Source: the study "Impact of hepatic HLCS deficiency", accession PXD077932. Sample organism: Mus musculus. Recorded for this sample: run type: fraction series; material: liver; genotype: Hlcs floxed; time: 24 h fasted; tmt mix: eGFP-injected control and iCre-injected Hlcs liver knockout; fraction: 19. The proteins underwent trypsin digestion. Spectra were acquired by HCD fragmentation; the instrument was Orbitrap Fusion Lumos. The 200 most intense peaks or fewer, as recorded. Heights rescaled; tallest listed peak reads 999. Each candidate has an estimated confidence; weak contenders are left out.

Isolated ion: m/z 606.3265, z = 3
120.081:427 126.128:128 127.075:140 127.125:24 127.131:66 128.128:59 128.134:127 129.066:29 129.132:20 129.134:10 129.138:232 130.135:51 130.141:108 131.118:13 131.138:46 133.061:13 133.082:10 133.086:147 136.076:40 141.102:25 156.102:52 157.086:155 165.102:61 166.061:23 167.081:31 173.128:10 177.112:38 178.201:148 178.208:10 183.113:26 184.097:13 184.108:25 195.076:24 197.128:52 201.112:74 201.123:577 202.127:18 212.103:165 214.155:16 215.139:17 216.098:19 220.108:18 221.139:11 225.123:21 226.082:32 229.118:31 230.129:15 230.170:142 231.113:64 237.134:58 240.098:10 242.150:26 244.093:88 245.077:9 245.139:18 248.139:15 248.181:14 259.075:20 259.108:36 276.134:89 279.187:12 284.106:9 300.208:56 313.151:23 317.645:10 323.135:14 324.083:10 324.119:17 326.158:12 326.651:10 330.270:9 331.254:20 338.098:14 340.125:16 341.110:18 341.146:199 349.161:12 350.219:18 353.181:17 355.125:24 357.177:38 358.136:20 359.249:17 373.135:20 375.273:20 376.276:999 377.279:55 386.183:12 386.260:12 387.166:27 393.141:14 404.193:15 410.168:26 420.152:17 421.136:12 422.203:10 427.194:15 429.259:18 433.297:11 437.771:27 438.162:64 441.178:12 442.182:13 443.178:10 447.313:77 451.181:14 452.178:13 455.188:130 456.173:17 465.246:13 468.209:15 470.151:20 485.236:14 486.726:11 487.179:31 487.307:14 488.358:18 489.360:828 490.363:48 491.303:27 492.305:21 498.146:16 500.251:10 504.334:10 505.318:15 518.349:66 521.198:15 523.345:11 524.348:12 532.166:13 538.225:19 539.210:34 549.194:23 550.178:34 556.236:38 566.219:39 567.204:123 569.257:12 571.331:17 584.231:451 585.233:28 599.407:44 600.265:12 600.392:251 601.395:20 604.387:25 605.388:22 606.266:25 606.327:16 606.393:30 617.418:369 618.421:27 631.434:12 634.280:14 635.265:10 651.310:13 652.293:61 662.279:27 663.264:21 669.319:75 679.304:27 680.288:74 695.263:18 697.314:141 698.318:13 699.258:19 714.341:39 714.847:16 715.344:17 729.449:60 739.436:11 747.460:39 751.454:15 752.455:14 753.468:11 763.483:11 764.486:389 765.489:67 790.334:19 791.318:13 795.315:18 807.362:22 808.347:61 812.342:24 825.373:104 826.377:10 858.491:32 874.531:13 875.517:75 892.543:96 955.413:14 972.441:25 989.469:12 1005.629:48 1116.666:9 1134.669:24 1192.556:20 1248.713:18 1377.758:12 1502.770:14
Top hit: DIPNENELQFQIK(+229.16)
Chance of being right: 99%
Elemental formula: C78[13C]4H130N19[15N]O26 | Mass error: +0.4 ppm | Explained intensity: 65% | Bond coverage: 10 of 12 | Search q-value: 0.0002 | Protein match: AP-2 complex subunit beta (Ap2b1, Q9DBG3) | Species: Mus musculus
Fragment ions: 120.081 imm. F; 126.128 reporter; 127.125 reporter; 127.131 reporter; 128.128 reporter; 128.134 reporter; 129.132 reporter; 129.134 reporter; 129.138 reporter; 130.135 reporter; 130.141 reporter; 131.138 reporter; 184.108 PN-CO internal; 201.123 a2; 202.127 a2 isotope; 212.103 PN internal; 214.155 LQ-CO internal; 216.098 NE-CO internal; 226.082 NE-H2O internal; 229.118 b2; 230.170 cleaved tag; 242.150 LQ internal; 244.093 NE internal; 248.139 QF-CO internal; 276.134 QF internal; 323.135 PNE-H2O internal; 340.125 NEN-H2O internal; 341.146 PNE internal; 355.125 ENE-H2O internal; 357.177 NEL internal; 358.136 NEN internal; 359.249 y1-NH3; 373.135 ENE internal; 376.276 y1; 377.279 y1 isotope; 404.193 QFQ internal; 422.203 b4-H2O; 455.188 PNEN internal; 485.236 NELQ internal; 487.179 NENE internal; 489.360 y2; 490.363 y2 isotope; 569.257 b5; 584.231 PNENE internal; 585.233 PNENE internal isotope; 599.407 y3-H2O; 600.392 y3-NH3; 601.395 y3-NH3 isotope; 606.327 p(3+); 617.418 y3; 618.421 y3 isotope; 697.314 PNENEL internal; 698.318 PNENEL internal isotope; 747.460 y4-NH3; 764.486 y4; 765.489 y4 isotope; 795.315 b7-NH3; 812.342 b7; 875.517 y5-NH3; 892.543 y5; 1005.629 y6; 1116.666 y7-H2O; 1134.669 y7; 1248.713 y8; 1377.758 y9